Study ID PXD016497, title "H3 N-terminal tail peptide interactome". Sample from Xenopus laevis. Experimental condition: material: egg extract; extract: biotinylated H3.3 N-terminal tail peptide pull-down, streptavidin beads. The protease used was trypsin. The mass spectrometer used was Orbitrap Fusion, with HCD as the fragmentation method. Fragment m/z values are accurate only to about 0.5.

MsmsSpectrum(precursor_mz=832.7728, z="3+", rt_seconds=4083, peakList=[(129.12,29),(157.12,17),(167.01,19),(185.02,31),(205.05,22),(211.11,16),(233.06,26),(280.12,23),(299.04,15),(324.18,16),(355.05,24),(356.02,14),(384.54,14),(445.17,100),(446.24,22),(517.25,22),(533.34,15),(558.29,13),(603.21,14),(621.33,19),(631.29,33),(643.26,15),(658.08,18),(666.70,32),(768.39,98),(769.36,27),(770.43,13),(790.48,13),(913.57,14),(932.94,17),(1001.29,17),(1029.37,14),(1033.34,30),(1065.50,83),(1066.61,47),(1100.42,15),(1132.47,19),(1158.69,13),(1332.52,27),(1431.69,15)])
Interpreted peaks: y5 445.17 | y6 +I 558.29 | y6(2+) 280.12 | y8 +PL 768.39 | y11 +PSI 1065.50 | y11(2+) 533.34 | b2 +TM 233.06 | b9 1033.34 | b9(2+) 517.25 | b10 +V 1132.47 | b11(2+) +E 631.29 | b12 +A 1332.52 | b12(2+) 666.70 | b13 +V 1431.69 | b17(2+) 913.57 | y1-H2O 129.12 | a2 205.05 | y5 M+1 446.24 | y8 M+1 769.36 | y11 M+1 1066.61
Proposed peptide: TMVSQQDKDVEAVPSIPLIPGSGK (confidence 0.90)
Formula: C108H182N28O37S; Precursor mass error: +1.0 ppm; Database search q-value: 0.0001; Source protein: ATP-binding cassette sub-family D member 3 (abcd3.S, Q6IRQ1); Protein positions: 407-430; Protein's organism: Xenopus laevis; Neutral mass: 2495.297 Da